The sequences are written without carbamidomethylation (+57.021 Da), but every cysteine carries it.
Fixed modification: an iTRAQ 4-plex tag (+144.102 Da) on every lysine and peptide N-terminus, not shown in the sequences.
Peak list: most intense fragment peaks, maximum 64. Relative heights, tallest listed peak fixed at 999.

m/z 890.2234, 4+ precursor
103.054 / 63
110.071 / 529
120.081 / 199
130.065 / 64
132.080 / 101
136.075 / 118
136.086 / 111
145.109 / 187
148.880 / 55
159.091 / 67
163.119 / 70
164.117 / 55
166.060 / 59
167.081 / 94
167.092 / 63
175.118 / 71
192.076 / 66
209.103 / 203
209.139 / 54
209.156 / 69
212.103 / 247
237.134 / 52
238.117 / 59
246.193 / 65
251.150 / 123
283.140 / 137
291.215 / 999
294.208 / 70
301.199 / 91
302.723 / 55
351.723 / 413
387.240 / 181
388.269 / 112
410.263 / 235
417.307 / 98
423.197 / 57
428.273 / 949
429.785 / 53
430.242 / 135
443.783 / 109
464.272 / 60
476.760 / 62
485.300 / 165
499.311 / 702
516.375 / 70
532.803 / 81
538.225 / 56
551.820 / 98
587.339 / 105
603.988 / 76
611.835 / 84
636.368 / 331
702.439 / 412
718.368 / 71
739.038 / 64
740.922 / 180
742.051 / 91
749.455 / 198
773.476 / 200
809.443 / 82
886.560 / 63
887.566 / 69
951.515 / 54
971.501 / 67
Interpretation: KVADALTN[Deamidated]AVAHVDDMPNALSALSDLHAHK
Estimated probability: 0.95
Chemical formula: C146[13C]9H253N42[15N]3O48S | Precursor mass error: -0.8 ppm | Share of listed intensity explained: 78% | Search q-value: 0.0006 | Protein match: Hemoglobin subunit alpha (HBA1, P69905) | Position in protein: 62-91 | Protein's organism: Homo sapiens
Matched peaks: y1 (291.22), y2 (428.27), y3 (499.31), y4 (636.37), y5 (749.46), y7 (951.52), y8(2+) (532.80), y10(2+) (611.84), y14(2+) (809.44), y19(3+) (739.04), b1 (417.31), b1(2+) (209.16), b2 (516.38), b3(2+) (294.21), b4 (702.44), b4(2+) (351.72), b5 (773.48), b5(2+) (387.24), b6 (886.56), b6(2+) (443.78), b8(2+) (551.82), b9(2+) (587.34), b12(2+) (740.92), b15(3+) (603.99), y2-18 (410.26), b7-18(2+) (485.30), internal AH (209.10), internal HV-28 (209.14), internal PN (212.10), internal HV (237.13), internal LH (251.15), internal PNA (283.14), internal AHVD (423.20), imm. H (110.07), intact tag (145.11), b6 iso1 (887.57)

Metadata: The sample material stems from Homo sapiens. Conditions of this sample: material: brain vessel tissue; groups in itraq mix: control and three intracranial aneurysm subgroups (pooled). The proteins had been digested by trypsin. The instrument was LTQ Orbitrap, and the fragmentation method was HCD.